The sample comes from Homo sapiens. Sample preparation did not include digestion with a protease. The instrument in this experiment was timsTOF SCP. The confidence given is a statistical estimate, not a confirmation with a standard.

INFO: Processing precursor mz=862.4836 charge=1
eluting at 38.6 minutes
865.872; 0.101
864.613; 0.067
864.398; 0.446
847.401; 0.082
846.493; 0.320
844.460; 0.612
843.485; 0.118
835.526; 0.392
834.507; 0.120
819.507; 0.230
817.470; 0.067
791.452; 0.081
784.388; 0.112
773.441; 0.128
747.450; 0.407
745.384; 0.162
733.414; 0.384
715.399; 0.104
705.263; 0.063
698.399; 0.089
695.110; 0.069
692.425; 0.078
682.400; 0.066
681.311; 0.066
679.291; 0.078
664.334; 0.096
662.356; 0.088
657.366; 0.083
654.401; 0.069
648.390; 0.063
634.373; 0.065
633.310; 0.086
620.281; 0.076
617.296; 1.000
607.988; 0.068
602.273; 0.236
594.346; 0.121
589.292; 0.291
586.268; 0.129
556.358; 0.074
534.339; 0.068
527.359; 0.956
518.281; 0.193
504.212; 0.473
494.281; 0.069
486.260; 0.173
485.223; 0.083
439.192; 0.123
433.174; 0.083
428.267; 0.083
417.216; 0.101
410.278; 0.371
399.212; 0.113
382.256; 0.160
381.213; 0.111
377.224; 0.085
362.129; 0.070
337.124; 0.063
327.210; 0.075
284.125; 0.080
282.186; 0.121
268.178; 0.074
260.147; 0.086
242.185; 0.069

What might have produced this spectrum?
  DGYPALKV, 90%
  DLEKMKV, 10%
More than one sequence is compatible with the scan.

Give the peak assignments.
{"282.186": "int(PAL)", "410.278": "int(PALK)", "433.174": "b4", "504.212": "b5", "527.359": "y5", "617.296": "b6", "747.450": "y7", "844.460": "prec-H2O"}

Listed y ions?
y5 and y7.